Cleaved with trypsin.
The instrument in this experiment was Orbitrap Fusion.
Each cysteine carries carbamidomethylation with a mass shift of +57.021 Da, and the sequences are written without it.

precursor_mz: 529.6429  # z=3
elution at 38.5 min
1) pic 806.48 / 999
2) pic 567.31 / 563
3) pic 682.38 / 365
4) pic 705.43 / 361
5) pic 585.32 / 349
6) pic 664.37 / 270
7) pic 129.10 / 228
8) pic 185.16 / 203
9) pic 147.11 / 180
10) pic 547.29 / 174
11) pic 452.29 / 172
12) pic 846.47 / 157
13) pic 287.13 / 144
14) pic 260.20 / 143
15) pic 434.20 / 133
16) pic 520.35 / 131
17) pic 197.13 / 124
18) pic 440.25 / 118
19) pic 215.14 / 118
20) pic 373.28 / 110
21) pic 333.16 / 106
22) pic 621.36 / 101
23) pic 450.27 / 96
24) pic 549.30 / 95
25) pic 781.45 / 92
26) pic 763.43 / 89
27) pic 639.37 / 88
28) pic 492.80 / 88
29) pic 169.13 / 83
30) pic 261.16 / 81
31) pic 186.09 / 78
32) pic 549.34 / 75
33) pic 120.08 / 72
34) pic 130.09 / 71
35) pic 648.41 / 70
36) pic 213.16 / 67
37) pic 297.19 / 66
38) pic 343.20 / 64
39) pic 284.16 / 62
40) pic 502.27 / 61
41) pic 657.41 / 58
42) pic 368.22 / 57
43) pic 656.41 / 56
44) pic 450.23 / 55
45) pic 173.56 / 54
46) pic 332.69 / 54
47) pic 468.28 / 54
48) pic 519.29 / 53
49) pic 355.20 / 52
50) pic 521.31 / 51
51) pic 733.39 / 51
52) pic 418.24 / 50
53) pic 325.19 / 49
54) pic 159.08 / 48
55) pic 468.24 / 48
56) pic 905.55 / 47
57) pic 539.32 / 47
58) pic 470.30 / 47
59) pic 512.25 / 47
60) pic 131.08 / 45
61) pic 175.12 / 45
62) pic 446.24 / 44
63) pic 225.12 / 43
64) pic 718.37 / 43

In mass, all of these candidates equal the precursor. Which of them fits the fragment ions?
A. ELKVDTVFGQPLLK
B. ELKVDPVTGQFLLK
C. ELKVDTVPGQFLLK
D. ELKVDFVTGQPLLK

Candidate B: ELKVDPVTGQFLLK.

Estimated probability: 99%
Interpreted peaks: 806.48 -> y7 | 567.31 -> b5-H2O | 682.38 -> b6 | 705.43 -> y6 | 585.32 -> b5 | 664.37 -> b12++ | 129.10 -> y1-H2O | 147.11 -> y1 | 452.29 -> b4-H2O | 287.13 -> internal-TGQ | 260.20 -> y2 | 434.20 -> internal-TGQF | 520.35 -> y4 | 197.13 -> internal-PV | 440.25 -> internal-KVDP | 215.14 -> a2 | 373.28 -> y3 | 333.16 -> internal-GQF | 781.45 -> b7 | 763.43 -> b7-H2O | 492.80 -> y9-H2O++ | 169.13 -> internal-PV-CO | 261.16 -> internal-FL | 186.09 -> internal-GQ | 120.08 -> imm F | 130.09 -> y1-NH3 | 648.41 -> y5 | 343.20 -> internal-KVD | 284.16 -> b5-H2O++ | 332.69 -> b6-H2O++ | 355.20 -> internal-PVTG | 159.08 -> internal-TG | 905.55 -> y8 | 470.30 -> b4 | 131.08 -> internal-TG-CO | 446.24 -> internal-GQFL | 225.12 -> b2-H2O